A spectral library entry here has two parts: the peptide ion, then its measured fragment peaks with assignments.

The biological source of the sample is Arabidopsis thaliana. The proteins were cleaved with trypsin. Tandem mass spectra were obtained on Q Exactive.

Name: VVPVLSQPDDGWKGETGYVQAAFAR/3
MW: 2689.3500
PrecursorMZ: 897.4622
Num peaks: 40
397.243 3 internal PVLS
414.278 3
507.313 3
525.308 6 internal PVLSQ
535.306 4 y5
543.234 3
571.216 2 internal PDDGW
663.361 8 y6
690.364 6 y13-H2O++
699.361 5 y13++
749.359 3
762.434 6 y7
777.396 14
820.911 10 y15++
825.406 5
831.418 26 y23+++
852.414 3
862.440 2
878.431 7 y16++
888.913 5
890.480 8
925.484 2 y8
935.944 3 y17++
975.472 4 y18-H2O++
982.511 13 y9
984.472 100 y18++
1003.560 5
1039.490 25 y19-H2O++
1048.505 4 y19++
1083.559 18 y10
1092.016 56 y20++
1139.549 12 y21-H2O++
1148.560 82 y21++
1198.099 15 y22++
1212.600 7 y11
1246.619 58 y23++
1269.629 56 y12
1397.724 21 y13
1640.843 19 y15
1967.935 32 y18
P(correct): 99%

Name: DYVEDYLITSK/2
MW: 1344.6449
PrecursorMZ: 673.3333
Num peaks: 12
335.194 45 y3
448.283 19 y4
521.221 16
561.358 9 y5
620.299 7
724.426 13 y6
763.417 19
839.454 43 y7
860.469 54
881.385 15
968.497 100 y8
1067.568 58 y9
P(correct): 99%

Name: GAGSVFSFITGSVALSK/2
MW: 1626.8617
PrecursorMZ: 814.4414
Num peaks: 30
326.171 22
354.177 10 b5-H2O
368.024 53
418.270 13 y4
431.242 23
453.111 16
481.117 8
497.141 11
501.255 6 b6-H2O
517.344 4 y5
546.269 9
570.267 4
588.285 5 b7-H2O
600.184 12
641.317 5
659.349 23
661.398 11 y7
690.345 8
708.342 11
762.445 39 y8
774.378 20
875.522 32 y9
888.420 79
987.549 28
1001.505 95
1022.594 29 y10
1109.625 67 y11
1148.577 88
1215.663 19
1256.697 100 y12
P(correct): 99%